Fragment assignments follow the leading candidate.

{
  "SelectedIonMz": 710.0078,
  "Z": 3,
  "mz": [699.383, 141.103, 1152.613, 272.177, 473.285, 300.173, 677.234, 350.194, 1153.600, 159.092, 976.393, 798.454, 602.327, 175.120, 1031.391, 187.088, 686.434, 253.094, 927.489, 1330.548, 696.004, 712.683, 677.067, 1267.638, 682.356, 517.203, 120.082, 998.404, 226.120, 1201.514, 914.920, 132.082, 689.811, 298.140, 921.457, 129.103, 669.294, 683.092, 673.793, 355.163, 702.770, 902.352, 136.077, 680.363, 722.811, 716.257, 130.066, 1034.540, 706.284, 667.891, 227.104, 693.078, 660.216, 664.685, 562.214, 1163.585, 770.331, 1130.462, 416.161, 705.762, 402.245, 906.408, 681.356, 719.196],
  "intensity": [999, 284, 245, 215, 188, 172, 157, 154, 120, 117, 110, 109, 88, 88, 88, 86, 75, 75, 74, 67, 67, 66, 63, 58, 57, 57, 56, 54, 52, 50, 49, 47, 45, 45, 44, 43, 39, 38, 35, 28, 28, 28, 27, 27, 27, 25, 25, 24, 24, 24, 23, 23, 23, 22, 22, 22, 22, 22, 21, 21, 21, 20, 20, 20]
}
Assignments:
- y1, 175.120
- y3, 402.245
- y4, 473.285
- y5, 602.327
- y6, 699.383
- y6++, 350.194
- y7, 798.454
- y8, 927.489
- y10, 1152.613
- y11, 1267.638
- y15++, 914.920
- b2, 300.173
- b7, 976.393
- b9, 1201.514
- b10, 1330.548
- y6-H2O, 681.356
- y6-NH3, 682.356
- y15-NH3++, 906.408
- a2, 272.177
- internal PQ, 226.120
- internal PE, 227.104
- internal HD, 253.094
- internal PEA, 298.140
- internal PQE, 355.163
- internal YHD, 416.161
- internal TYHD, 517.203
- internal C(+57.02)TYH, 562.214
- imm(Y), 136.077
- imm(W), 159.092
Candidate: LWC(+57.02)TYHDPQEVPEALNR
Conf.: near certain
Next best: none in contention
Modified residues: carbamidomethylation on C3
Formula: C94H138N26O29S
Mass error: +8.1 ppm
Explained intensity: 64%
Backbone bonds with an ion: 10 of 16
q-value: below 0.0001
Order not shown by the fragments: L1-W2, C3-H6, P8-Q9, L15-N16

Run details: Species sampled: Arabidopsis thaliana. Proteolysis: trypsin. The peptides were measured on Q Exactive.